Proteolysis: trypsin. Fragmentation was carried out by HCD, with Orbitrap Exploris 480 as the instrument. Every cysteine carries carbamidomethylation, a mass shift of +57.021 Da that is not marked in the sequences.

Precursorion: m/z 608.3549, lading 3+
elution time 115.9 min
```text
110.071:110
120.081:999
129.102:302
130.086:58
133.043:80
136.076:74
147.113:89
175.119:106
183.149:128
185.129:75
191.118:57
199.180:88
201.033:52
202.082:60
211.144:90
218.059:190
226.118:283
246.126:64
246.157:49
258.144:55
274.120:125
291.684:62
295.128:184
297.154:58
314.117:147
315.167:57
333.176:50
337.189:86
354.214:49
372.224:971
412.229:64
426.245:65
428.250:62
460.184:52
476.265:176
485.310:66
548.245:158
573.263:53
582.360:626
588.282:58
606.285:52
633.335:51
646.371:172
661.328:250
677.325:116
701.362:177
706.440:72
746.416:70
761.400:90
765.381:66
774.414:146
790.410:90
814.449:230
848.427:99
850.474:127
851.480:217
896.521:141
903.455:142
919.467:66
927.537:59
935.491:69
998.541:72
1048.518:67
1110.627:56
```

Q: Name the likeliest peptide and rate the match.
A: IKDALCLINSIPLPQK - 99%

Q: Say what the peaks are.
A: y1-18 at 129.102 | y1-17 at 130.086 | imm. C(cam) at 133.043 | y1 at 147.113 | y2-17 at 258.144 | y5^2 at 291.684 | internal KDA at 315.167 | y3-18 at 354.214 | y3 at 372.224 | b4 at 428.250 | internal DALC at 460.184 | y4 at 485.310 | y5 at 582.360 | b6 at 701.362 | b7 at 814.449 | y8 at 896.521 | b8 at 927.537
Looks chimeric with: RFDEILEASDGIMVAR, charge 3, m/z 607.98; its peaks: y1 at 175.119 | y2 at 246.157 | y4 at 476.265 | b4 at 548.245 | y6 at 646.371 | b5 at 661.328 | y7 at 761.400 | b6 at 774.414 | y8 at 848.427 | b7 at 903.455 | y9 at 919.467